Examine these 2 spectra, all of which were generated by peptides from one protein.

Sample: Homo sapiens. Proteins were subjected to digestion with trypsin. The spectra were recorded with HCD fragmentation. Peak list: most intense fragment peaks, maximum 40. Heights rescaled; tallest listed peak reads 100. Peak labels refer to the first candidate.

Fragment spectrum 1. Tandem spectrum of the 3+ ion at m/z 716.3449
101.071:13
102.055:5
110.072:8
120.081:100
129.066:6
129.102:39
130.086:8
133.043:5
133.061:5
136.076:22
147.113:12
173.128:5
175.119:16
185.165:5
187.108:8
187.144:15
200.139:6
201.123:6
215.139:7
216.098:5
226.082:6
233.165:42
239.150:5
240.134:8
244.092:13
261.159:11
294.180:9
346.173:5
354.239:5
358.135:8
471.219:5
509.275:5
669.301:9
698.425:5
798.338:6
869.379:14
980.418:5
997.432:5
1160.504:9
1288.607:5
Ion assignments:
y1 +K	147.113
y2 +F	294.180
y4 +SQ	509.275
y5 +C(+57.02)	669.301
y6 +E	798.338
y7 +A	869.379
y8 +Q	997.432
y9 +Y	1160.504
y10 +K	1288.607
b2 +FL	261.159
y1-H2O	129.102
y1-NH3	130.086
y8-NH3	980.418
a2	233.165
int(SQ)	216.098
int(DQ)	244.092
int(DQN)	358.135
int(LDQN)	471.219
Q immonium	101.071
E immonium	102.055
F immonium	120.081
C(cam) immonium	133.043
Y immonium	136.076
ID: FLDQNLQKYQAEC(+57.02)SQFK
Confidence: 0.99

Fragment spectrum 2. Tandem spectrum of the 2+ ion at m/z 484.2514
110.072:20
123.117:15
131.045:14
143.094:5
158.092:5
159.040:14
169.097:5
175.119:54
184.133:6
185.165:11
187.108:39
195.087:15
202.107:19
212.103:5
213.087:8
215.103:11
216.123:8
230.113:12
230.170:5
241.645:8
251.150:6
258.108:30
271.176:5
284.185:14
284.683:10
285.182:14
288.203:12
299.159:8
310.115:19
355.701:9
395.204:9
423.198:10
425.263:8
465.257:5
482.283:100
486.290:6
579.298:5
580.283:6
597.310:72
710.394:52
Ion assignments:
y1 +R	175.119
y2 +L	288.203
y3 +H	425.263
y4 +G	482.283
y4^2+	241.645
y5 +D	597.310
y5^2+	299.159
y6 +L	710.394
y6^2+	355.701
b1 +(+43.01)-D	159.040
b2 +V	258.108
y1-NH3	158.092
y2-NH3	271.176
y4-NH3	465.257
y5-H2O	579.298
y5-NH3	580.283
a1	131.045
a2	230.113
int(GH)	195.087
int(HL)	251.150
int(DGH)	310.115
int(LDGH)	423.198
H immonium	110.072
ID: (+43.01)-DVLDGHLR
Confidence: 0.99

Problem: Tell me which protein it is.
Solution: Desmoplakin (DSP, P15924).